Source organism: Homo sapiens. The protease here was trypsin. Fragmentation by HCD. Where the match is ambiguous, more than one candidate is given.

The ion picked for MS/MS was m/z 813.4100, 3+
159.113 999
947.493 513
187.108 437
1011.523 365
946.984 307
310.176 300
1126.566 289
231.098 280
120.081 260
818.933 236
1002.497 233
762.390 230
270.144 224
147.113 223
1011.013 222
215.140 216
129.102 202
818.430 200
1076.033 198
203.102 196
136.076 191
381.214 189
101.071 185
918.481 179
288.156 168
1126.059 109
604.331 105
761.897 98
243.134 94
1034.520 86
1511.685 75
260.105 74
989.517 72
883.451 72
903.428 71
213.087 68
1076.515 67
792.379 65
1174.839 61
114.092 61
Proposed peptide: SVTEQGAELSNEERN[Deamidated]LLSVAYK
Confidence: tentative
Not ruled out: SVTEQGAELSN[Deamidated]EERNLLSVAYK, speculative; SVTEQ[Deamidated]GAELSNEERNLLSVAYK, speculative; SVTEQGAELSNEERNLLSVAYK via the M+1 peak, speculative
Peak identities (first sequence): 147.11 y(1); 310.18 y(2); 381.21 y(3); 762.39 y(13)(2+); 818.93 y(14)(2+); 883.45 y(15)(2+); 1076.03 y(19)(2+); 1126.57 y(20)(2+); 187.11 b(2); 288.16 b(3); 129.10 y(1)-18; 1002.50 y(18)-18(2+); 270.14 b(3)-18; 159.11 a(2); 203.10 int TE-28; 213.09 int TE-18; 215.14 int EL-28; 231.10 int TE; 243.13 int EL; 101.07 imm Q; 136.08 imm Y